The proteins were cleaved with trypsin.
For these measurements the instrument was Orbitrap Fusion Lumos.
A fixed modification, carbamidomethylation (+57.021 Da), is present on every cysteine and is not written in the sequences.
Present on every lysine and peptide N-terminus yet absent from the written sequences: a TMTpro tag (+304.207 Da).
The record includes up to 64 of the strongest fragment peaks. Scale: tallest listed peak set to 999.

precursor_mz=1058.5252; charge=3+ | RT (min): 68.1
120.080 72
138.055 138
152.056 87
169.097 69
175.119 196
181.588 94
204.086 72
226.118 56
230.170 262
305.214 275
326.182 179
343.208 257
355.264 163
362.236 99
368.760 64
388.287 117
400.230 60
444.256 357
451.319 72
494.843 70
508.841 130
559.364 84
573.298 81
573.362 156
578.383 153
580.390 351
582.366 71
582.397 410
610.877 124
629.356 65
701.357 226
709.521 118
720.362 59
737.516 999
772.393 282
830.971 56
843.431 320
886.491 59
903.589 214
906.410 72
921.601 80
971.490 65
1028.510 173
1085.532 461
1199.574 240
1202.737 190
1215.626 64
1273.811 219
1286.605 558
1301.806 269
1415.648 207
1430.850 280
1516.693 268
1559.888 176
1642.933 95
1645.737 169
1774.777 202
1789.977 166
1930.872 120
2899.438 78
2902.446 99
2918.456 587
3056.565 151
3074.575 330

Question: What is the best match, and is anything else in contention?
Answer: KPS(+79.97)LEGVEETESNGGQAAQETPAR
Chance of being right: 99%

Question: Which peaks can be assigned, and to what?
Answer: {"175.119": "y1", "343.208": "y3", "444.256": "y4", "573.298": "y5", "701.357": "y6", "772.393": "y7", "843.431": "y8", "971.490": "y9", "1028.510": "y10", "1085.532": "y11", "1199.574": "y12", "1286.605": "y13", "1415.648": "y14", "1516.693": "y15", "1645.737": "y16", "1774.777": "y17", "1930.872": "y19", "737.516": "b1", "326.182": "y3-NH3", "903.589": "b3-H3PO4", "508.841": "b4-H3PO4^2+", "573.362": "b5-H3PO4^2+", "1202.737": "b6-H3PO4", "1301.806": "b7-H3PO4", "1430.850": "b8-H3PO4", "1559.888": "b9-H3PO4", "830.971": "b10-H3PO4^2+", "1789.977": "b11-H3PO4", "709.521": "a1", "169.097": "internal-PA", "305.214": "tag ion"}

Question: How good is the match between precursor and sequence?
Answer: The computed m/z is 1058.5251; the error is therefore +0.1 ppm.